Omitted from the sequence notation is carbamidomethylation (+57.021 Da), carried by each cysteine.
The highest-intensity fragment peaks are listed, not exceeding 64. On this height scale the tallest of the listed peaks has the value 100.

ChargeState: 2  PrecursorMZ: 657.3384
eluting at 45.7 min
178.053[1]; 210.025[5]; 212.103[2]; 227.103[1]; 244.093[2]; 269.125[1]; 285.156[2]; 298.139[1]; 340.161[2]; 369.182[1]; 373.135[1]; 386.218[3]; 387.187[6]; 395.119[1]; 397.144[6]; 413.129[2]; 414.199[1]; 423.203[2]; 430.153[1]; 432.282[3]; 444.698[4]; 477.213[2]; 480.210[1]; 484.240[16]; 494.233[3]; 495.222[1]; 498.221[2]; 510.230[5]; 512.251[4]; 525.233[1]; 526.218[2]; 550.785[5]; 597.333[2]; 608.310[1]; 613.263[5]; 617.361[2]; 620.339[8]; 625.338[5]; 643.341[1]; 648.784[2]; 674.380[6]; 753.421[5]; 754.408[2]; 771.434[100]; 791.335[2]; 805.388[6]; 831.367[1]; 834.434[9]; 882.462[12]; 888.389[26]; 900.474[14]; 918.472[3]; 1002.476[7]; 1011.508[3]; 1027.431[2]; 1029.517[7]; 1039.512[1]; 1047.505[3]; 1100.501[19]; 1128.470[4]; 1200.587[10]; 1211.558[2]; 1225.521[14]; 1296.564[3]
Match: LGNQ(deam)EPGGQTALK (0.99)
Error: -0.0 ppm
Explained intensity: 48%
Source protein: Alpha-2-antiplasmin (SERPINF2, P08697)
Location: 52-64
Protein's organism: Homo sapiens
Neutral mass: 1312.662 Da
Stretches of unproven order: G2-N3, G8-Q9, T10-K13
Annotated peaks: y8 (771.434), y9 (900.474), y9-18 (882.462), y12 (1200.587), y10 (1029.517), y7 (674.380), y8-18 (753.421), y10-18 (1011.508), y8(2+) (386.218), y4 (432.282), b3 (285.156), y8-17 (754.408), b5-17 (526.218), internal PGGQ (340.161), internal PGG (212.103), y6 (617.361), internal NQ(deam) (244.093), internal EP (227.103), internal NQ(deam)E (373.135), b4 (414.199), internal GNQ(deam)E (430.153), b5-18 (525.233)

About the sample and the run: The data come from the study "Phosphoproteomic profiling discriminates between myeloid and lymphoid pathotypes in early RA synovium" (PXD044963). Taxon: Homo sapiens. Protease used: trypsin. Run on Q Exactive.